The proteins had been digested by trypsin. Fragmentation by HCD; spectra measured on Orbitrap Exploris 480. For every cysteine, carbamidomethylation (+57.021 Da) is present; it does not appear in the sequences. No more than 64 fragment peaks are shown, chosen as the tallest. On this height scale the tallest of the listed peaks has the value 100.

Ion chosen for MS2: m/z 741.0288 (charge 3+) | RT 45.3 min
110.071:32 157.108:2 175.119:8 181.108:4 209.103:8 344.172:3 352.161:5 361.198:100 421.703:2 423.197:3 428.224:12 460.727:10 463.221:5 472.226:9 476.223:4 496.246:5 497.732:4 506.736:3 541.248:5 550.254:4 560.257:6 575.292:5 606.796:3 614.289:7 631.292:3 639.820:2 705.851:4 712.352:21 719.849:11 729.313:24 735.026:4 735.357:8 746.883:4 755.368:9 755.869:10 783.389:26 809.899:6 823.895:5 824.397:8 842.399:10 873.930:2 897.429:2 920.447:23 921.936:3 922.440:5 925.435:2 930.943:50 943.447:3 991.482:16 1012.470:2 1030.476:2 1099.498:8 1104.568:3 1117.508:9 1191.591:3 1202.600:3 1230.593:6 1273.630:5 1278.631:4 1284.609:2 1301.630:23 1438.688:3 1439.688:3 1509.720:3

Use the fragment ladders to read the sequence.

Precursor neutral mass is 2220.065 Da (m/z 741.0288, charge state 3+).

Here is the y series, read from the C-terminus and starting from water plus a proton (19.018):
y1 175.119: +156.101 = R
y2 361.198: +186.079 = W
y3 476.223: +115.025 = D
y4 575.292: +99.069 = V
y5 712.352: +137.060 = H
y6 783.389: +71.037 = A
y7 920.447: +137.058 = H
y8 991.482: +71.035 = A
y9 1104.568: +113.086 = L/I
y10 1191.591: +87.023 = S
y11 1278.631: +87.040 = S
From the last y ion to the intact peptide (MH+): 942.44 = residues left unassigned

With a proton (1.007) as the starting point, the b ladder from the N-terminus reads:
b ion 428.224: +427.217 = residues left unassigned
b ion 614.289: +186.065 = maybe W, or A + D, or E + G; order not shown
b ion 729.313: +115.024 = D
b ion 842.399: +113.086 = L/I
b ion 943.447: +101.048 = T
b ion 1030.476: +87.029 = S
b ion 1117.508: +87.032 = S
b ion 1230.593: +113.085 = L/I
b ion 1301.630: +71.037 = A
b ion 1438.688: +137.058 = H
b ion 1509.720: +71.032 = A

Together the steps give {427.217}{186.065}DLTSSLAHAHVDWR, with each open stretch written as its mass. L is written for L/I.

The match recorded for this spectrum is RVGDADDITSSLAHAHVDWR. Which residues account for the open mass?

- RVGD: calculated 427.218, observed 427.217
- AD: calculated 186.064, observed 186.065
Calculated mass 2220.067 Da; observed 2220.065 Da.

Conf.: 99%
Assignments: 110.071 -> H immonium | 157.108 -> y1-H2O+ | 175.119 -> y1+ | 181.108 -> int AH-CO | 209.103 -> int AH | 344.172 -> y2-NH3+ | 352.161 -> int HVD | 361.198 -> y2+ | 421.703 -> b8++ | 423.197 -> int AHVD | 428.224 -> b4+ | 460.727 -> y7++ | 463.221 -> b9-H2O++ | 472.226 -> b9++ | 476.223 -> y3+ | 496.246 -> y8++ | 506.736 -> b10-H2O++ | 550.254 -> b11-H2O++ | 575.292 -> y4+ | 606.796 -> b12-H2O++ | 614.289 -> b6+ | 639.820 -> y11++ | 712.352 -> y5+ | 719.849 -> b14++ | 729.313 -> b7+ | 735.026 -> precursor-H2O+++ | 735.357 -> precursor-NH3+++ | 746.883 -> y13++ | 755.368 -> b15++ | 755.869 -> b15++ iso1 | 783.389 -> y6+ | 823.895 -> b16++ | 824.397 -> b16++ iso1 | 842.399 -> b8+ | 897.429 -> y16++ | 920.447 -> y7+ | 921.936 -> b18-H2O++ | 922.440 -> b18-H2O++ iso1 | 925.435 -> b9-H2O+ | 930.943 -> b18++ | 943.447 -> b9+ | 991.482 -> y8+ | 1012.470 -> b10-H2O+ | 1030.476 -> b10+ | 1099.498 -> b11-H2O+ | 1104.568 -> y9+ | 1117.508 -> b11+ | 1191.591 -> y10+ | 1202.600 -> a12+ | 1230.593 -> b12+ | 1273.630 -> a13+ | 1278.631 -> y11+ | 1284.609 -> b13-NH3+ | 1301.630 -> b13+ | 1438.688 -> b14+ | 1439.688 -> b14+ iso1 | 1509.720 -> b15+